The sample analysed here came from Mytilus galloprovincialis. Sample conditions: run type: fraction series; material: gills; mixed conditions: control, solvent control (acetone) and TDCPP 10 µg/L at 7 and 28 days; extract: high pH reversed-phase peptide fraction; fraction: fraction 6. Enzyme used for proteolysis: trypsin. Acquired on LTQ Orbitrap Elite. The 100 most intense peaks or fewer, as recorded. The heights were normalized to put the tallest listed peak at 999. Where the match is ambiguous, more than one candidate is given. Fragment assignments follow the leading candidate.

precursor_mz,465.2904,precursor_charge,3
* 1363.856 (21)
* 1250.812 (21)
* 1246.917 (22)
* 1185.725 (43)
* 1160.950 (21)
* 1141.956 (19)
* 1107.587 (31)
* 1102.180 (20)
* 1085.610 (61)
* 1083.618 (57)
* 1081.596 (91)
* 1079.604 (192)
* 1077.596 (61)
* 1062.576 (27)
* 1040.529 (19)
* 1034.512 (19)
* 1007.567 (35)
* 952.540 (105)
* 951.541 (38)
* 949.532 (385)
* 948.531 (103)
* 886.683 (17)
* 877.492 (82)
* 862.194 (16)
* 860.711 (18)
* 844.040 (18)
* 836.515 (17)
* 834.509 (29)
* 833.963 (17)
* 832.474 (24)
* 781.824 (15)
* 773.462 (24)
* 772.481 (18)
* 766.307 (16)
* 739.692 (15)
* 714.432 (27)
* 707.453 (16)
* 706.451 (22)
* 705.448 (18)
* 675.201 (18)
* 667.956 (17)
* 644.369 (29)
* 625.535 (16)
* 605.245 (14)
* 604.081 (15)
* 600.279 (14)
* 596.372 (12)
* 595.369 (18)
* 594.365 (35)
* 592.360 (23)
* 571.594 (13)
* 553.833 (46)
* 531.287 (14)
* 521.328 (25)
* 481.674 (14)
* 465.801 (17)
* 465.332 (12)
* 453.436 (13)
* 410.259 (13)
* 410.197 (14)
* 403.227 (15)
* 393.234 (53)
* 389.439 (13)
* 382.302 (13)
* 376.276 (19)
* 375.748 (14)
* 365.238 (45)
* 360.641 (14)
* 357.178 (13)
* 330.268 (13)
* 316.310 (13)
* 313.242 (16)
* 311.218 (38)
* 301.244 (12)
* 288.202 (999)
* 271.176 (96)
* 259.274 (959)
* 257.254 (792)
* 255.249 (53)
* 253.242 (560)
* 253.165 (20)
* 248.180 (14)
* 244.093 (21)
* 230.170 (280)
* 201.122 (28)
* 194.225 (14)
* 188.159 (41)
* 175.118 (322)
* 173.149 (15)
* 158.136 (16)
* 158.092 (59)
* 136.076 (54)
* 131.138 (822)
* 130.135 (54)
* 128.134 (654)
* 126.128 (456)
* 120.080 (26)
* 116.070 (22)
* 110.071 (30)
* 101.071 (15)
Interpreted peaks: y1 at 175.118, y2 at 288.202, y3 at 403.227, y4 at 531.287, y5 at 644.369, b1 at 393.234, b2++ at 375.748, b5++ at 553.833, y1-NH3 at 158.092, y2-NH3 at 271.176, a1 at 365.238, internal IQD at 357.178, internal K(+229.16)IQD at 714.432, Imm-Q at 101.071, Imm-Y at 136.076, whole tag at 230.170, reporter at 126.128, reporter at 128.134, reporter at 130.135, reporter at 131.138
Rank 1: (+229.16)-YK(+229.16)IQDIR [firm, 99%]
Modifications: a TMT 6/10/11-plex tag on the N-terminus and a TMT 6/10/11-plex tag on K2; Chemical formula: C58[13C]8H110N14[15N]2O16; Calculated monoisotopic mass: 1392.8495 Da; Explained intensity: 46%; Protein: phenylalanine--tRNA ligase (MGAL_10B027960, A0A8B6EBF2); Location: 465-471; Protein's organism: Mytilus galloprovincialis; Residues the ladder does not order: none